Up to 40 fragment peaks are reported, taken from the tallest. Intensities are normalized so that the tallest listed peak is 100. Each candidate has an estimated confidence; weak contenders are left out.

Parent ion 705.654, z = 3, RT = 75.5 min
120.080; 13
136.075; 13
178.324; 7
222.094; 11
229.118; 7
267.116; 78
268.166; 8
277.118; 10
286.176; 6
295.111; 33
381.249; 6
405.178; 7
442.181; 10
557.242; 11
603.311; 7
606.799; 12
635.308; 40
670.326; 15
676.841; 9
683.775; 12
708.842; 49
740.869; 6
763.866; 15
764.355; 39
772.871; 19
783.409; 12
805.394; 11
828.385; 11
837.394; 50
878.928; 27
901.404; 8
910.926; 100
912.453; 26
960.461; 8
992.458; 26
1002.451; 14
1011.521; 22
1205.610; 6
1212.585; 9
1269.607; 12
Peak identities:
- 120.080: imm(F)
- 136.075: imm(Y)
- 267.116: a2
- 268.166: int. GPI
- 277.118: int. FE
- 295.111: b2
- 405.178: int. FEQ
- 442.181: b3
- 603.311: y10-CH4SO++
- 606.799: y9++
- 635.308: y10++
- 676.841: y11-CH4SO++
- 708.842: y11++
- 740.869: y12-CH4SO++
- 763.866: y12-H2O++
- 772.871: y12++
- 805.394: y13-CH4SO++
- 828.385: y13-H2O++
- 837.394: y13++
- 878.928: y14-CH4SO++
- 901.404: y6
- 910.926: y14++
- 960.461: y15-CH4SO++
- 992.458: y15++
- 1002.451: y7
- 1205.610: y10-CH4SO
- 1212.585: y9
- 1269.607: y10
Suggested sequence: MYFEQFGPITHC[Nethylmaleimide]TIM[Oxidation]R
Confidence in the match: confident
Lower-ranked matches: none found
Calculated monoisotopic mass: 2113.9424 Da; Intensity explained: 78%; Cleavages seen: 9 of 15; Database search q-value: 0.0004; Order taken from the database: P8-I9, H11-R16

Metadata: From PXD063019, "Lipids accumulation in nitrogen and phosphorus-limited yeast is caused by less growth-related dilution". The study covers Yarrowia lipolytica and Rhodotorula toruloides. Experimental condition: strain: IFO0880; material: cells; method: label-free data-dependent acquisition, Orbitrap Fusion Lumos. Proteins were digested with trypsin. Fragmentation | HCD.